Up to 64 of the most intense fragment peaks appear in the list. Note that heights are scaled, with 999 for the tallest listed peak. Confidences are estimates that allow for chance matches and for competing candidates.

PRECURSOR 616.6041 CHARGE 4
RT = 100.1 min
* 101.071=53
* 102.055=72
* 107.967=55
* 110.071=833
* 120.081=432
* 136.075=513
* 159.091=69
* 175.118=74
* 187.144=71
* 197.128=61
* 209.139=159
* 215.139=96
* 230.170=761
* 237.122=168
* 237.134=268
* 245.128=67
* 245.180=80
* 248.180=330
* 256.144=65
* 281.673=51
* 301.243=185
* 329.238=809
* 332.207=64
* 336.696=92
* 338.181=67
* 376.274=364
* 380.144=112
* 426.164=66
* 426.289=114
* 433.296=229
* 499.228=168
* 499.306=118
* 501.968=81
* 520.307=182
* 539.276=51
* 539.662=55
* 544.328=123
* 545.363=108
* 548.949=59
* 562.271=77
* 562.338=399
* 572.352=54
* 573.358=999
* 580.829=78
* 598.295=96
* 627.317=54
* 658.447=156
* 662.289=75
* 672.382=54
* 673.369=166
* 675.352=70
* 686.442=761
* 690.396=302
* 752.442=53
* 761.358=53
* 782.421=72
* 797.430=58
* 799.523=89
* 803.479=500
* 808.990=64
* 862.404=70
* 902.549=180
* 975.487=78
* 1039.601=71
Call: [TMT6plex]-VPFILTYDFVHVIQQ[Deamidated]GK[TMT6plex] (0.99)
Mods: a TMT 6/10/11-plex tag on the N-terminus, deamidation on Q15 and a TMT 6/10/11-plex tag on K17 | Chemical formula: C113[13C]8H185N23[15N]2O29 | Intensity explained: 80% | Bond coverage: 13 of 16 | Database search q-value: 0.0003 | Residues whose order the peaks leave open: Y7-V10
Matched peaks:
- 376.27: y1
- 433.30: y2
- 562.34: y3
- 281.67: y3^2
- 690.40: y4
- 803.48: y5
- 902.55: y6
- 1039.60: y7
- 520.31: y7^2
- 782.42: y11^2
- 329.24: b1
- 426.29: b2
- 573.36: b3
- 686.44: b4
- 799.52: b5
- 544.33: y3-18
- 672.38: y4-18
- 673.37: y4-17
- 301.24: a1
- 545.36: a3
- 658.45: a4
- 187.14: int. LT-28
- 197.13: int. LT-18
- 209.14: int. VH-28
- 215.14: int. LT
- 237.13: int. VH
- 245.13: int. PF
- 380.14: int. TYD
- 426.16: int. YDF
- 499.23: int. DFVH
- 101.07: imm Q
- 110.07: imm H
- 120.08: imm F
- 136.08: imm Y
- 230.17: cleaved tag

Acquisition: The specimen is from Mus musculus. Sample details: material: CD4+ T cell blasts; extract: streptavidin affinity purification; mixed: p110δ-AviTag vs control pull-down, unstimulated vs TCR-stimulated. Peptides were produced with trypsin as the protease. Recorded with HCD fragmentation (instrument: Q Exactive Plus).